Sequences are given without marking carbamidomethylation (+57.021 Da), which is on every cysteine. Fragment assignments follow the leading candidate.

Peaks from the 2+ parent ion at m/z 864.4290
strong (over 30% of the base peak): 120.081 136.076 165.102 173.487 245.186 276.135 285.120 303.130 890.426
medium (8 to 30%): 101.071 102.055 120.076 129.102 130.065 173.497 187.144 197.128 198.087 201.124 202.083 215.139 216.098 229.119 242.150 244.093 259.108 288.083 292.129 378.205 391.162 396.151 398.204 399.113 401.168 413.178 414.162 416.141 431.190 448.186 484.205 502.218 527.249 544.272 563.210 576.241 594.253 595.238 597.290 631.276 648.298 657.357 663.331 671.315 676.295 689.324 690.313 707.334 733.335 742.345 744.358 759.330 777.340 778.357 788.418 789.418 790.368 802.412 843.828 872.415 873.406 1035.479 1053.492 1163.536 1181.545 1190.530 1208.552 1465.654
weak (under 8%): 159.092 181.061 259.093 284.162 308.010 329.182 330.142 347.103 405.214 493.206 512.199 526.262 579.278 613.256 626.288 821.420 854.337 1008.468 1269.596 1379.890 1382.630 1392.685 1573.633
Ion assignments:
- y2, 245.186
- b2, 276.135
- b3, 391.162
- b4, 448.186
- b5, 563.210
- b6, 676.295
- b7, 777.340
- b8, 890.426
- b9, 1053.492
- b10, 1181.545
- b12, 1382.630
- y6-H2O, 657.357
- b2-NH3, 259.108
- b7-H2O, 759.330
- b8-H2O, 872.415
- b8-NH3, 873.406
- b9-H2O, 1035.479
- b10-H2O, 1163.536
- b13-H2O, 1465.654
- a6, 648.298
- SNT-H2O internal, 285.120
- DGD internal, 288.083
- SNT internal, 303.130
- NTI internal, 329.182
- QSN internal, 330.142
- TLY internal, 378.205
- DGDL internal, 401.168
- LYQ internal, 405.214
- QDGD internal, 416.141
- QSNT internal, 431.190
- YQSN internal, 493.206
- imm(Q), 101.071
- imm(F), 120.081
- imm(Y), 136.076
Top candidate: FQDGDLTLYQSNTIL (99%)
Modified residues: none
Calculated monoisotopic mass: 1726.8414 Da
Precursor error: +1.2 ppm
Share of listed intensity explained: 45%
Bonds covered: 11 of 14
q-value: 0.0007
Taxon: Homo sapiens
Precursor neutral mass: 1726.843 Da
Specificity: one end was not made by the enzyme

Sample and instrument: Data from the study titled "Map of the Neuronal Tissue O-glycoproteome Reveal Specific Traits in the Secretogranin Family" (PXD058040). In terms of species, the sample is from Homo sapiens. Recorded for this sample: strain: SH-SY5Y; material: conditioned culture medium (secretome); genotype: wild type; medium: serum-free RPMI. The proteins underwent trypsin digestion. Acquired on Orbitrap Fusion with HCD.